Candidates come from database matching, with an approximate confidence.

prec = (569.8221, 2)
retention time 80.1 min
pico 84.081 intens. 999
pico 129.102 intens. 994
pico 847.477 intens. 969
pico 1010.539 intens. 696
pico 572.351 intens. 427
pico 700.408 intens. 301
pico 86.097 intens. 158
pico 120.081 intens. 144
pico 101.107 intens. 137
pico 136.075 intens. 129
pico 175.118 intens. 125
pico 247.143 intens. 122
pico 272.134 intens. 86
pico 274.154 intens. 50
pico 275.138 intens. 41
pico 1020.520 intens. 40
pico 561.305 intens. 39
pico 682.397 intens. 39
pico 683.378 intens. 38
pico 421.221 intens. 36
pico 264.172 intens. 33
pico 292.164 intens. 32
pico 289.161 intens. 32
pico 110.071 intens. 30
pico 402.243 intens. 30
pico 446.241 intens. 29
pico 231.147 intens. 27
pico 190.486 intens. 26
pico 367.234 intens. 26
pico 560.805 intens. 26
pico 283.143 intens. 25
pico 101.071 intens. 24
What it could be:
1) KYFQGLLNR (very high)
Precursor error: +0.1 ppm
Explained intensity: 77%
Bonds covered: 7 of 8
Peaks accounted for: K-NH3 immonium at 84.081; L/I immonium at 86.097; Q immonium at 101.071; a1 at 101.107; F immonium at 120.081; Y immonium at 136.075; y1 at 175.118; a2 at 264.172; y2-NH3 at 272.134; b2-H2O at 274.154; b2-NH3 at 275.138; y2 at 289.161; b2 at 292.164; y3 at 402.243; b3-H2O at 421.221; int FQGL at 446.241; prec-NH3²⁺ at 561.305; y5 at 572.351; y6-NH3 at 683.378; y6 at 700.408; y7 at 847.477; y8 at 1010.539

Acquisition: Digestion enzyme: trypsin. What were the spectra measured on? Q Exactive Plus.